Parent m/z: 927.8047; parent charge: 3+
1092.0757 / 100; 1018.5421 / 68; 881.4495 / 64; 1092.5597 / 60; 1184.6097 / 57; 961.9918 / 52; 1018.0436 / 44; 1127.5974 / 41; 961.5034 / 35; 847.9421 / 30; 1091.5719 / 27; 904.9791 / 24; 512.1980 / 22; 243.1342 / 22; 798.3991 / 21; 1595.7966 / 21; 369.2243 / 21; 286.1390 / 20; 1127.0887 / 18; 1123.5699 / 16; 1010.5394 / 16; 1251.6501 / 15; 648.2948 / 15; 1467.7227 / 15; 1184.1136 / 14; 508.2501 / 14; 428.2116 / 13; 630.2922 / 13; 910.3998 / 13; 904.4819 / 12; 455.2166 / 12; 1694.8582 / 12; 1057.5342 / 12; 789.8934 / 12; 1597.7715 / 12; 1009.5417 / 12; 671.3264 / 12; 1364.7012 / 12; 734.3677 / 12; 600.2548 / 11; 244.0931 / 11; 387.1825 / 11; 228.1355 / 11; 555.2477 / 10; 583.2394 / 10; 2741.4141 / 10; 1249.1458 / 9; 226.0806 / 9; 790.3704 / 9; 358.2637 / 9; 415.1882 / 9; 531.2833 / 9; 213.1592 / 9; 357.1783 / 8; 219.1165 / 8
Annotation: 508.2501 is y4, 671.3264 is y5 +Y, 881.4495 is y7 +PL, 1009.5417 is y8 +K, 1123.5699 is y9 +N, 1251.6501 is y10 +Q, 1467.7227 is y12 +CI, 734.3677 is y12++, 1595.7966 is y13 +Q, 798.3991 is y13++, 1694.8582 is y14 +V, 847.9421 is y14++, 904.4819 is y15++ +L, 961.5034 is y16++ +N, 1018.0436 is y17++ +L, 1091.5719 is y18++ +F, 1127.0887 is y19++ +A, 1184.1136 is y20++ +N, 286.1390 is b3 +GDL, 415.1882 is b4 +E, 600.2548 is b6 +NA, 789.8934 is y13-NH3++, 512.1980 is b5-NH3, 583.2394 is b6-NH3, 213.1592 is int(LV), 226.0806 is int(EN-H2O), 228.1355 is int(LN), 243.1342 is int(LE), 244.0931 is int(EN), 357.1783 is int(LEN), 428.2116 is int(LENA), 904.9791 is y15++ 13C, 1018.5421 is y17++ 13C, 1127.5974 is y19++ 13C
Putative IDs:
1. GDLENAFLNLVQCIQNKPLYFADR	near certain, 99%
Modified residues: none
Chemical formula: C125H193N33O37S
Calculated monoisotopic mass: 2780.3956 Da
Share of listed intensity explained: 60%
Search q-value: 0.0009
Order not fixed by the main ion series: G1-L3, C13-I14, P18-L19, F21-R24

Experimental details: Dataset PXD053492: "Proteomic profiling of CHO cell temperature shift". The sample under study is from Cricetulus griseus. Conditions of this sample: strain: CHO-K1 (monoclonal antibody producing); material: cells; medium: SFM-II; treatment: 37 °C (no shift). Digestion was done with trypsin. The measurements used Orbitrap Eclipse as the mass spectrometer and HCD for fragmentation.